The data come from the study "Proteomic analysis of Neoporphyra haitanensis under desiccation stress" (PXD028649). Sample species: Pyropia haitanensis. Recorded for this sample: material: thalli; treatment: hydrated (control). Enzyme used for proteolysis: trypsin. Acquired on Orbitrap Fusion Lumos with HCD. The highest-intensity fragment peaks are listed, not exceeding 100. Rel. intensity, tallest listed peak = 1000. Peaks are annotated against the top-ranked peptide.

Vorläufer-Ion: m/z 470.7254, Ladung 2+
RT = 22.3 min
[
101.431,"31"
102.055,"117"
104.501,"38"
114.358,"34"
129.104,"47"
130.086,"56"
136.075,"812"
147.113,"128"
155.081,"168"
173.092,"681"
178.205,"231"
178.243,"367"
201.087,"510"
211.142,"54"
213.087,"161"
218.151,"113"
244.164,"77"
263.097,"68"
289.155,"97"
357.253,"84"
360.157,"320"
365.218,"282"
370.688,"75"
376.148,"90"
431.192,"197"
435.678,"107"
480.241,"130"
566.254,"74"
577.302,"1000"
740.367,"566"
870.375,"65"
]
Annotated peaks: [(147.113, "y1"), (218.151, "y2"), (365.218, "y3"), (480.241, "y4"), (577.302, "y5"), (289.155, "y5++"), (740.367, "y6"), (370.688, "y6++"), (201.087, "b2"), (129.104, "y1-H2O"), (130.086, "y1-NH3"), (173.092, "a2"), (213.087, "internal PD"), (360.157, "internal PDF"), (431.192, "internal PDFA"), (102.055, "immonium E"), (136.075, "immonium Y")]
Candidate peptides: {"AEYPDFAK": "99%"}
PTMs: none; Formula: C44H61N9O14; Precursor mass error: +2.6 ppm; Bonds covered: 6 of 7; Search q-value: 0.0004; From protein: Uncharacterized protein (I4F81_009612, A0ACC3CB70); Residues: 59-66; Precursor neutral mass: 939.436 Da; Stretches of unproven order: A1-E2